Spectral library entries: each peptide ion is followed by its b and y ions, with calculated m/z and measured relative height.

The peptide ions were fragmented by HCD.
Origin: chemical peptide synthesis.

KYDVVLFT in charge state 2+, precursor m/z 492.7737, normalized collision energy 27
• (120.066, 53) <y_1>
• (267.134, 81) <y_2>
• (292.166, 2) <b_2>
• (359.710, 2) <b_6(2+)>
• (380.218, 3) <y_3>
• (407.193, 4) <b_3>
• (433.245, 1) <b_7(2+)>
• (506.261, 10) <b_4>
• (605.329, 36) <b_5>
• (718.413, 100) <b_6>
• (865.482, 34) <b_7>

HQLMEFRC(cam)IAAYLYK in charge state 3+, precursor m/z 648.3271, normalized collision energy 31
• (147.113, 47) <y_1>
• (266.125, 48) <b_2>
• (310.176, 60) <y_2>
• (379.209, 9) <b_3>
• (423.260, 11) <y_3>
• (471.734, 2) <b_7(2+)>
• (510.249, 5) <b_4>
• (551.750, 3) <b_8(2+)>
• (586.324, 7) <y_4>
• (608.292, 8) <b_9(2+)>
• (639.292, 17) <b_5>
• (643.810, 27) <b_10(2+)>
• (652.845, 31) <y_10(2+)>
• (657.361, 6) <y_5>
• (679.329, 100) <b_11(2+)>
• (717.366, 4) <y_11(2+)>
• (728.398, 6) <y_6>
• (760.860, 84) <b_12(2+)>
• (782.886, 16) <y_12(2+)>
• (817.403, 26) <b_13(2+)>
• (839.428, 66) <y_13(2+)>
• (841.482, 5) <y_7>
• (898.934, 5) <b_14(2+)>
• (903.458, 58) <y_14(2+)>
• (1001.512, 4) <y_8>
• (1357.650, 4) <b_11>
• (1520.714, 2) <b_12>

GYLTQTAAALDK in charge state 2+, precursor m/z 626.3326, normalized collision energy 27
• (147.113, 3) <y_1>
• (221.092, 50) <b_2>
• (262.140, 14) <y_2>
• (334.176, 27) <b_3>
• (375.224, 9) <y_3>
• (409.224, 5) <y_8(2+)>
• (435.224, 17) <b_4>
• (446.261, 12) <y_4>
• (459.748, 11) <y_9(2+)>
• (516.290, 15) <y_10(2+)>
• (517.298, 13) <y_5>
• (588.335, 24) <y_6>
• (664.330, 2) <b_6>
• (689.383, 58) <y_7>
• (817.441, 46) <y_8>
• (918.489, 100) <y_9>
• (1031.573, 27) <y_10>

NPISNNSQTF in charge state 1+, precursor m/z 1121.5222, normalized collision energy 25
• (166.086, 1) <y_1>
• (212.103, 14) <b_2>
• (267.134, 3) <y_2>
• (325.187, 52) <b_3>
• (395.193, 22) <y_3>
• (412.219, 28) <b_4>
• (482.225, 7) <y_4>
• (526.262, 32) <b_5>
• (596.267, 16) <y_5>
• (640.305, 65) <b_6>
• (710.310, 60) <y_6>
• (727.337, 60) <b_7>
• (797.342, 92) <y_7>
• (855.396, 55) <b_8>
• (910.427, 18) <y_8>
• (956.443, 69) <b_9>
• (1007.479, 100) <y_9>

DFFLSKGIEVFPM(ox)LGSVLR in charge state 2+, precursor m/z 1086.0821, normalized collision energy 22
• (175.119, 52) <y_1>
• (288.203, 18) <y_2>
• (387.271, 10) <y_3>
• (410.171, 20) <b_3>
• (474.303, 30) <y_4>
• (523.255, 12) <b_4>
• (610.287, 36) <b_5>
• (644.409, 86) <y_6>
• (738.382, 44) <b_6>
• (781.442, 14) <y_14(2+)>
• (791.444, 59) <y_7>
• (824.958, 9) <y_15(2+)>
• (888.497, 48) <y_8>
• (908.488, 25) <b_8>
• (1035.566, 100) <y_9>
• (1037.530, 33) <b_9>
• (1134.634, 49) <y_10>
• (1136.599, 15) <b_10>
• (1263.677, 1) <y_11>
• (1283.667, 16) <b_11>
• (1376.761, 58) <y_12>
• (1380.720, 18) <b_12>
• (1433.782, 28) <y_13>
• (1561.877, 9) <y_14>

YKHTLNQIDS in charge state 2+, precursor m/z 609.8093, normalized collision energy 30
• (106.050, 6) <y_1>
• (221.077, 37) <y_2>
• (292.166, 16) <b_2>
• (334.161, 6) <y_3>
• (379.203, 5) <b_6(2+)>
• (429.224, 10) <b_3>
• (443.233, 61) <b_7(2+)>
• (462.219, 3) <y_4>
• (499.775, 53) <b_8(2+)>
• (530.272, 8) <b_4>
• (557.288, 100) <b_9(2+)>
• (643.356, 16) <b_5>
• (757.399, 9) <b_6>
• (885.458, 34) <b_7>
• (927.453, 9) <y_8>
• (998.542, 16) <b_8>

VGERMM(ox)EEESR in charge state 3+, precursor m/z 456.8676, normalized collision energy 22
• (157.097, 3) <b_2>
• (262.151, 3) <y_2>
• (360.662, 2) <b_6(2+)>
• (391.194, 3) <y_3>
• (425.183, 2) <b_7(2+)>
• (489.705, 2) <b_8(2+)>
• (520.236, 3) <y_4>
• (542.232, 3) <y_8(2+)>
• (597.742, 2) <b_10(2+)>
• (606.753, 17) <y_9(2+)>
• (635.264, 100) <y_10(2+)>
• (649.279, 3) <y_5>

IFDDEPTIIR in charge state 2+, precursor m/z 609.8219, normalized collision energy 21
• (175.119, 4) <y_1>
• (261.160, 45) <b_2>
• (288.203, 6) <y_2>
• (376.187, 12) <b_3>
• (491.214, 7) <b_4>
• (553.280, 19) <y_9(2+)>
• (599.388, 46) <y_5>
• (620.256, 16) <b_5>
• (728.430, 12) <y_6>
• (843.457, 19) <y_7>
• (931.441, 2) <b_8>
• (958.484, 100) <y_8>
• (1044.525, 2) <b_9>
• (1105.552, 20) <y_9>

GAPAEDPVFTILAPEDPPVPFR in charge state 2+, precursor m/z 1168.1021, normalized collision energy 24
• (297.156, 2) <b_4>
• (419.240, 15) <y_3>
• (426.198, 5) <b_5>
• (541.225, 10) <b_6>
• (712.414, 86) <y_6>
• (737.346, 12) <b_8>
• (827.441, 4) <y_7>
• (884.415, 16) <b_9>
• (897.993, 9) <y_16(2+)>
• (955.507, 2) <y_17(2+)>
• (985.463, 8) <b_10>
• (1053.536, 100) <y_9>
• (1098.547, 17) <b_11>
• (1104.073, 54) <y_20(2+)>
• (1124.573, 44) <y_10>
• (1139.591, 2) <y_21(2+)>
• (1211.631, 21) <b_12>
• (1237.658, 36) <y_11>
• (1282.668, 42) <b_13>
• (1350.742, 13) <y_12>
• (1451.789, 16) <y_13>
• (1508.763, 3) <b_15>
• (1598.858, 14) <y_14>
• (1623.790, 16) <b_16>
• (1794.979, 17) <y_16>
• (1910.006, 4) <y_17>
• (1916.964, 2) <b_19>

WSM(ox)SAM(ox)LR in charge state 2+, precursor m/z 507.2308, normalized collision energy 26
• (175.119, 14) <y_1>
• (274.119, 24) <b_2>
• (288.203, 18) <y_2>
• (370.675, 16) <y_6(2+)>
• (414.191, 12) <y_7(2+)>
• (421.154, 8) <b_3>
• (435.238, 20) <y_3>
• (506.276, 28) <y_4>
• (593.308, 89) <y_5>
• (740.343, 75) <y_6>
• (827.375, 100) <y_7>